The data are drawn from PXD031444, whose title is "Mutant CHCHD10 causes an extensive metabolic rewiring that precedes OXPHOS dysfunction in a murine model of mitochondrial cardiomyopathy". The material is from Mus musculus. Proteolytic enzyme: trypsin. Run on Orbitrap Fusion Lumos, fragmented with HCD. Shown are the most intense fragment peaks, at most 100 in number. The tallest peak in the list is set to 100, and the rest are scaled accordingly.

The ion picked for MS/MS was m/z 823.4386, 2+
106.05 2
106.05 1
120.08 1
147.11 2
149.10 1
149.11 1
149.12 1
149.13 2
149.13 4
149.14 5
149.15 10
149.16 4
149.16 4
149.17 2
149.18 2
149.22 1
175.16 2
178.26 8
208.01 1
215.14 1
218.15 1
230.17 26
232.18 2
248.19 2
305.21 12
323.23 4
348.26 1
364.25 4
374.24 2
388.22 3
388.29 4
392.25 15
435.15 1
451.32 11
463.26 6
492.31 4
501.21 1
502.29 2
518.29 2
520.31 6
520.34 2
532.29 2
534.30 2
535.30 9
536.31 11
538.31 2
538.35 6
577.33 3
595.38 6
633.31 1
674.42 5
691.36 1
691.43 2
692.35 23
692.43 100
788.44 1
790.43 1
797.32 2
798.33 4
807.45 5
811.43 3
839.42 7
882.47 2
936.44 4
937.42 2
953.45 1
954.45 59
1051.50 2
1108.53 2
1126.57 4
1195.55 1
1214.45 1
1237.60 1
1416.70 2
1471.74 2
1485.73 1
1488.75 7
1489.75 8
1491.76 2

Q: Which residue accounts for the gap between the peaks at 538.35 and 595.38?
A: A gap of 57.03 fits glycine (G), residue mass 57.02.

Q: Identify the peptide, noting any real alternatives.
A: [TMTpro]-SQGDFDPGSK[TMTpro]
How sure: confident

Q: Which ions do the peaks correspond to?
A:
| m/z | ion |
|---|---|
| 451.32 | y1 |
| 538.35 | y2 |
| 595.38 | y3 |
| 692.43 | y4 |
| 807.45 | y5 |
| 1126.57 | y8 |
| 392.25 | b1 |
| 520.31 | b2 |
| 577.33 | b3 |
| 692.35 | b4 |
| 839.42 | b5 |
| 954.45 | b6 |
| 1051.50 | b7 |
| 1108.53 | b8 |
| 1195.55 | b9 |
| 520.34 | y2-H2O |
| 674.42 | y4-H2O |
| 790.43 | y5-NH3 |
| 1237.60 | y9-NH3 |
| 502.29 | b2-H2O |
| 936.44 | b6-H2O |
| 937.42 | b6-NH3 |
| 364.25 | a1 |
| 492.31 | a2 |
| 811.43 | a5 |
| 435.15 | internal-GDFD |
| 120.08 | imm(F) |
| 305.21 | cleaved tag |

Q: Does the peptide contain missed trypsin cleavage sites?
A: None present.

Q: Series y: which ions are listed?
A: y1, y2, y3, y4, y5 and y8.

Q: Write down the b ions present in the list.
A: b1, b2, b3, b4, b5, b6, b7, b8 and b9.

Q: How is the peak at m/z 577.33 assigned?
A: The peak at m/z 577.33 is assigned to b3, which represents the first 3 residues (SQG), charge 1+.